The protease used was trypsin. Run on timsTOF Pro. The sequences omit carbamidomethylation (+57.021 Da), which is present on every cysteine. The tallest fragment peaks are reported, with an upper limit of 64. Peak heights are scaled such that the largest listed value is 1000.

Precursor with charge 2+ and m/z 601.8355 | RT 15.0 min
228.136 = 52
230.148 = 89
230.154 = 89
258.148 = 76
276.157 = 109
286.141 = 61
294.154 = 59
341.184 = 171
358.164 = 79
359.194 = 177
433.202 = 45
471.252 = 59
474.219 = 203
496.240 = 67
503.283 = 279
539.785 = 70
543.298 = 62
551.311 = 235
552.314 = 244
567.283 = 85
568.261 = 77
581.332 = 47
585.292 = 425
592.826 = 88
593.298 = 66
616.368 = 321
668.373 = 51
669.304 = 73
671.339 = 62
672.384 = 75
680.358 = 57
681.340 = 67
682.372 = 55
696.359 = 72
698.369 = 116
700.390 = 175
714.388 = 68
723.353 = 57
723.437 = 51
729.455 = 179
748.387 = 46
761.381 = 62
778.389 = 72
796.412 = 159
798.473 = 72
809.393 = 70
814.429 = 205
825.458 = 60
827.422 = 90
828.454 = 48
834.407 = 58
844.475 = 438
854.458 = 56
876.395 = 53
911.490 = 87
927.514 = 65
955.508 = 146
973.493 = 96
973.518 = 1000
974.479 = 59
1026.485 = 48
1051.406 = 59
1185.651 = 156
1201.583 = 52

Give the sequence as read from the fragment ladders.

The 2+ precursor at m/z 601.8355 corresponds to a neutral mass of 1201.656 Da.

y ions, from the C-terminus, starting at water plus a proton (19.018):
y2 276.157: +257.139 = a gap that fits E + K, or R + T (order open)
y4 503.283: +227.126 = a gap that fits A + R, or L/I + N, or Q + V (order open)
y5 616.368: +113.085 = L/I
y6 729.455: +113.087 = L/I
y7 844.475: +115.020 = D
y8 973.518: +129.043 = E
Delta mass, final y ion to intact peptide (MH+): 229.15 = a gap that fits K + T (order open)

b ladder, read from the N-terminal end, beginning with a proton (1.007):
b2 230.148: +229.141 = a gap that fits K + T (order open)
b3 359.194: +129.046 = E
b4 474.219: +115.025 = D
b6 700.390: +226.171 = maybe L/I + L/I
b7 814.429: +114.039 = N
b8 927.514: +113.085 = L/I
Between the last b ion and the whole peptide (MH+ - H2O): 257.14 = a gap that fits E + K, or R + T (order open)

That gives (229.141 Da)EDLLNL(257.139 Da); these steps do not settle the rest. Read L as L or I.

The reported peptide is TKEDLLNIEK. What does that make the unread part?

TK accounts for the 229.141 gap (calc. 229.143).
EK accounts for the 257.139 gap (calc. 257.138).
The whole peptide comes to 1201.655 Da, against 1201.656 measured.

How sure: 99%
Marked peaks: 228.136: LN internal; 230.148: b2; 258.148: y2-H2O; 276.157: y2; 294.154: b5^2; 341.184: b3-H2O; 358.164: EDL internal; 359.194: b3; 474.219: b4; 503.283: y4; 551.311: y9^2; 592.826: precursor-H2O^2; 616.368: y5; 682.372: b6-H2O; 700.390: b6; 729.455: y6; 796.412: b7-H2O; 814.429: b7; 844.475: y7; 927.514: b8; 955.508: y8-H2O; 973.518: y8